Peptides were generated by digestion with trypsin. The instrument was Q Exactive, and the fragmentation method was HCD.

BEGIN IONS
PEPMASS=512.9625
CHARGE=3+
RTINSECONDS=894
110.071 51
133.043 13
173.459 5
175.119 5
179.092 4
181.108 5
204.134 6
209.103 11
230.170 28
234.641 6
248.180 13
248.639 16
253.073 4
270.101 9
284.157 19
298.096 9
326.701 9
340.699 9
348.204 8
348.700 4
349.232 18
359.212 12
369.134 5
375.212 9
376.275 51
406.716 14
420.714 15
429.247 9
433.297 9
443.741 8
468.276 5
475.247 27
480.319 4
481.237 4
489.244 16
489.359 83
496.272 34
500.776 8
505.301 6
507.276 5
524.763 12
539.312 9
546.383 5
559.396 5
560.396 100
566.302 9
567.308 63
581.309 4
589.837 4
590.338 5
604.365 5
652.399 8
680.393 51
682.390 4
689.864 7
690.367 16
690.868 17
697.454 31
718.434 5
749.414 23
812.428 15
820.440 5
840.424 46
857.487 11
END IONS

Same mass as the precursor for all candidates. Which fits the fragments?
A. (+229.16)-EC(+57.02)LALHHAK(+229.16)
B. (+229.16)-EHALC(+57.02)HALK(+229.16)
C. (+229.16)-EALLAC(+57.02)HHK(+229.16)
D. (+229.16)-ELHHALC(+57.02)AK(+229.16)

Best fit: B
b and y ions with a match: 4 for A, 20 for B, 4 for C and 4 for D.

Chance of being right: 99%
Assignments: 110.071 = immonium H | 133.043 = immonium C(cam) | 181.108 = HA-CO internal | 209.103 = HA internal | 230.170 = tag ion | 248.639 = b2²⁺ | 270.101 = C(+57.02)H-CO internal | 284.157 = b3²⁺ | 298.096 = C(+57.02)H internal | 340.699 = b4²⁺ | 349.232 = y4²⁺ | 359.212 = b1 | 369.134 = C(+57.02)HA internal | 376.275 = y1 | 420.714 = b5²⁺ | 429.247 = y5²⁺ | 468.276 = a2 | 489.244 = b6²⁺ | 489.359 = y2 | 496.272 = b2 | 524.763 = b7²⁺ | 539.312 = a3 | 560.396 = y3 | 567.308 = b3 | 581.309 = b8²⁺ | 589.837 = y8²⁺ | 590.338 = y8²⁺ isotope | 652.399 = a4 | 680.393 = b4 | 697.454 = y4 | 812.428 = a5 | 840.424 = b5 | 857.487 = y5